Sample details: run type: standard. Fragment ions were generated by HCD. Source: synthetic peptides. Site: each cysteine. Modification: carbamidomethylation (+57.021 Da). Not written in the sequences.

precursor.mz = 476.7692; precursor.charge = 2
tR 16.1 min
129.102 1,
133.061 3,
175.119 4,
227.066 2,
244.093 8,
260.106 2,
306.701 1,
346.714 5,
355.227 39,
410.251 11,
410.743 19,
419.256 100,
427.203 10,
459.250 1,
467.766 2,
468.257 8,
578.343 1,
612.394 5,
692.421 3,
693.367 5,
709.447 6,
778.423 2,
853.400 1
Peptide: DQPPALRR
Estimated confidence: 0.98
Alternatives: none in contention
Mods: none | Chemical formula: C40H69N15O12 | Monoisotopic mass: 951.5250 Da | Bonds covered: 4 of 7 | Observed mass: 951.524 Da
Assignments:
* 175.119 = y1
* 612.394 = y5
* 306.701 = y5²⁺
* 709.447 = y6
* 355.227 = y6²⁺
* 419.256 = y7²⁺
* 244.093 = b2
* 778.423 = b7
* 692.421 = y6-NH3
* 346.714 = y6-NH3²⁺
* 410.743 = y7-NH3²⁺
* 227.066 = b2-NH3
* 467.766 = p-H2O²⁺
* 468.257 = p-NH3²⁺